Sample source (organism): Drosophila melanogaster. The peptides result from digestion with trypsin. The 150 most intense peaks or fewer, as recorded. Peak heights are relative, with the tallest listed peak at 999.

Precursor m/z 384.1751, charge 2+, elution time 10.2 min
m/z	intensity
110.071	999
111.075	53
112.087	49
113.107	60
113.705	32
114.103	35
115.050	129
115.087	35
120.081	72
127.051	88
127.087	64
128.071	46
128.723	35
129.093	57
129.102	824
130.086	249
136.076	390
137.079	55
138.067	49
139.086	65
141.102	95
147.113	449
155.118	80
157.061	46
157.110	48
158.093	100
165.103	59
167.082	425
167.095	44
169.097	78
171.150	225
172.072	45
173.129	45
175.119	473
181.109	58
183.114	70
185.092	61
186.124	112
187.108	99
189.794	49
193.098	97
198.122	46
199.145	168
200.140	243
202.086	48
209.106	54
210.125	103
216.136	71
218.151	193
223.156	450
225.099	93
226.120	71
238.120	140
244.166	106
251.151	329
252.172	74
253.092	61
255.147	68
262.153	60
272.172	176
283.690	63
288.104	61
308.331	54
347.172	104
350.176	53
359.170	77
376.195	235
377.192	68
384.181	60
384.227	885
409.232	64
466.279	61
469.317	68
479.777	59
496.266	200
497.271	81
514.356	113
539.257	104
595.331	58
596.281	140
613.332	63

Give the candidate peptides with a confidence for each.
GGGGYNSR (prob. 0.99)

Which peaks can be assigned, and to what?
175.119 is y1, 262.153 is y2, 376.195 is y3, 539.257 is y4, 596.281 is y5, 115.050 is b2, 172.072 is b3, 157.110 is y1-H2O, 158.093 is y1-NH3, 359.170 is y3-NH3, 112.087 is immonium R-NH3, 136.076 is immonium Y, 137.079 is immonium Y iso1

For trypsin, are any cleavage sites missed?
No, none.

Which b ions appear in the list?
b2 and b3.

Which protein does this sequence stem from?
ATP-dependent RNA helicase bel (bel, Q9VHP0), residues 233 to 240; number of other genes with the same peptide: 1.